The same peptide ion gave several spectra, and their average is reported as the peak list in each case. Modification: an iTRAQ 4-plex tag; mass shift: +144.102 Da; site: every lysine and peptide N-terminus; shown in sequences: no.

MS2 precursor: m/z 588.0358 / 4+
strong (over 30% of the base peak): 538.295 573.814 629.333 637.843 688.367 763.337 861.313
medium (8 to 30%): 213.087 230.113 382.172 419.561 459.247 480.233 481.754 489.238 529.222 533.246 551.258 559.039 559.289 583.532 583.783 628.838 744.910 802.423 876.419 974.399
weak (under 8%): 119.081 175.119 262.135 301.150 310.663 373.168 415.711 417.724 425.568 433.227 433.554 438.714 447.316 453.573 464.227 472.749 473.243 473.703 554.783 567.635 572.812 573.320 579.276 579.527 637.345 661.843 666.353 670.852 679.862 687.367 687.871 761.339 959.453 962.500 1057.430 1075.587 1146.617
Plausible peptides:
1. S(ph)YSSPDITQALQEEEKR: low, 60%
2. SYSS(ph)PDITQALQEEEKR: very low, 25%
3. SYS(ph)SPDITQALQEEEKR: very low, 15%
Too few site-determining ions to place the modification firmly.
Source protein: Ubiquitin carboxyl-terminal hydrolase 8 (Usp8, Q80U87) | Protein's organism: Mus musculus
Peak annotations (first sequence): 175.119 y1; 447.316 y2; 417.724 y5++; 962.500 y6; 481.754 y6++; 1075.587 y7; 538.295 y7++; 1146.617 y8; 573.814 y8++; 637.843 y9++; 425.568 y9+++; 688.367 y10++; 459.247 y10+++; 744.910 y11++; 802.423 y12++; 567.635 y13+++; 861.313 b6; 974.399 b7; 472.749 y6-H2O++; 473.243 y6-NH3++; 628.838 y9-H2O++; 629.333 y9-NH3++; 464.227 b3-H3PO4; 551.258 b4-H3PO4; 763.337 b6-H3PO4; 876.419 b7-H3PO4; 1057.430 b8-H2O; 583.532 precursor-H2O++++; 583.783 precursor-NH3++++; 213.087 int(PD); 230.113 int(TQ); 301.150 int(TQA)

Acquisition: Derived from Mus musculus. Dissociation method: HCD.